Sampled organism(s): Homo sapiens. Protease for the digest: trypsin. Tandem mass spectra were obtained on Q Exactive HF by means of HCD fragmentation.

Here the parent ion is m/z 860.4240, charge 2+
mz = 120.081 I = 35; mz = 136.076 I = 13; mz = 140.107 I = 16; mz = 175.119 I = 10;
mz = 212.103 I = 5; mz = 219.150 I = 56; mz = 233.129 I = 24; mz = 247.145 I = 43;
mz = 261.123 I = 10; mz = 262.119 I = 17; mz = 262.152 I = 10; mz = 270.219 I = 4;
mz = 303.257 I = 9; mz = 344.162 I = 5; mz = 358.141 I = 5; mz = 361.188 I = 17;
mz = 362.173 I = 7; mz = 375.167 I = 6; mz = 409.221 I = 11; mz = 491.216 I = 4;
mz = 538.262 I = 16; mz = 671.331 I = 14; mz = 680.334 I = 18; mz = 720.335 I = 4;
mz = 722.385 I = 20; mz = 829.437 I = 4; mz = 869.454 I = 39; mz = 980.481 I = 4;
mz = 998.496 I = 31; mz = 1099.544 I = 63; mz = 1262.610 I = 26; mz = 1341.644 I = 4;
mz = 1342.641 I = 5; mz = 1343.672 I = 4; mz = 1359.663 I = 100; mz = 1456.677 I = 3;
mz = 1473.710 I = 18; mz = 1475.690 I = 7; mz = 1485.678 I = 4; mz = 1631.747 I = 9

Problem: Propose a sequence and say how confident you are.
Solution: VFNPYTEFK[+56.0262]EFSR (prob. 90%)

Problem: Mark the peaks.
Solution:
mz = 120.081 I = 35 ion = Imm-F; mz = 136.076 I = 13 ion = Imm-Y; mz = 140.107 I = 16 ion = ?; mz = 175.119 I = 10 ion = y1;
mz = 212.103 I = 5 ion = int. NP; mz = 219.150 I = 56 ion = a2; mz = 233.129 I = 24 ion = int. PY-CO; mz = 247.145 I = 43 ion = b2;
mz = 261.123 I = 10 ion = int. PY; mz = 262.119 I = 17 ion = int. FN; mz = 262.152 I = 10 ion = y2; mz = 270.219 I = 4 ion = ?;
mz = 303.257 I = 9 ion = ?; mz = 344.162 I = 5 ion = b3-NH3; mz = 358.141 I = 5 ion = ?; mz = 361.188 I = 17 ion = b3;
mz = 362.173 I = 7 ion = int. PYT; mz = 375.167 I = 6 ion = int. NPY; mz = 409.221 I = 11 ion = y3; mz = 491.216 I = 4 ion = int. PYTE;
mz = 538.262 I = 16 ion = y4; mz = 671.331 I = 14 ion = y10-H2O 2+; mz = 680.334 I = 18 ion = y10 2+; mz = 720.335 I = 4 ion = ?;
mz = 722.385 I = 20 ion = y5; mz = 829.437 I = 4 ion = ?; mz = 869.454 I = 39 ion = y6; mz = 980.481 I = 4 ion = y7-H2O;
mz = 998.496 I = 31 ion = y7; mz = 1099.544 I = 63 ion = y8; mz = 1262.610 I = 26 ion = y9; mz = 1341.644 I = 4 ion = y10-H2O;
mz = 1342.641 I = 5 ion = y10-NH3; mz = 1343.672 I = 4 ion = ?; mz = 1359.663 I = 100 ion = y10; mz = 1456.677 I = 3 ion = y11-NH3;
mz = 1473.710 I = 18 ion = y11; mz = 1475.690 I = 7 ion = ?; mz = 1485.678 I = 4 ion = ?; mz = 1631.747 I = 9 ion = ?

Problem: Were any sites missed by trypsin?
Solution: It has none.

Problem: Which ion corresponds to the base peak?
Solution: The ion observed at m/z 1359.663 is y10. It represents the last 10 residues (PYTEFKEFSR), charge 1+.